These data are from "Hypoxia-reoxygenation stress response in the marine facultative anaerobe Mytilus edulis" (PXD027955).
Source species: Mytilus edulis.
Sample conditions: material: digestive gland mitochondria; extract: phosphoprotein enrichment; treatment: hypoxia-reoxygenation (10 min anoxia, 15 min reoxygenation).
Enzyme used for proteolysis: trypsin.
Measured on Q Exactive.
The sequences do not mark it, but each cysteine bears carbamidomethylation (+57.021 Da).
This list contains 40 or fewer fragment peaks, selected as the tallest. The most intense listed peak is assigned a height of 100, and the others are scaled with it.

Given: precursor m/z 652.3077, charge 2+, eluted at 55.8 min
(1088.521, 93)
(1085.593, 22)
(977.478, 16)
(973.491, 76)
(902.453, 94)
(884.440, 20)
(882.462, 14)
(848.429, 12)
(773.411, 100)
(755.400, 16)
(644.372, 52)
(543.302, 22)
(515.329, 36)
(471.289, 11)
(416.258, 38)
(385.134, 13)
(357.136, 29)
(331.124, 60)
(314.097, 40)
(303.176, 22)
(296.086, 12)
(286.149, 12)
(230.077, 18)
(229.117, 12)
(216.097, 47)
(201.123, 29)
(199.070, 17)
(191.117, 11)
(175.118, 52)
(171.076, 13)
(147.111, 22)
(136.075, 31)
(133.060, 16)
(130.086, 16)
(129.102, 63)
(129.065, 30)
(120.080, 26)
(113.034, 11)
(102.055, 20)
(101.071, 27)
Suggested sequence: TNDAEEEVLQR (99%)
Modifications: none
Theoretical neutral mass: 1302.6052 Da
Error: -3.3 ppm
Share of listed intensity explained: 70%
Bonds covered: 9 of 10
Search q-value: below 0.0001
Protein: non-specific serine/threonine protein kinase (MEDL_66138, A0A8S3VER9)
Taxon: Mytilus edulis
Neutral mass: 1302.601 Da
Order taken from the database: T1-N2
What each peak is: 101.071: immonium Q, 102.055: immonium E, 175.118: y1+, 199.070: b2-NH3+, 201.123: internal-EV-CO, 216.097: b2+, 229.117: internal-EV, 230.077: internal-ND, 286.149: y2-NH3+, 303.176: y2+, 314.097: b3-NH3+, 331.124: b3+, 385.134: b4-NH3+, 416.258: y3+, 515.329: y4+, 644.372: y5+, 755.400: y6-H2O+, 773.411: y6+, 884.440: y7-H2O+, 902.453: y7+, 973.491: y8+, 1088.521: y9+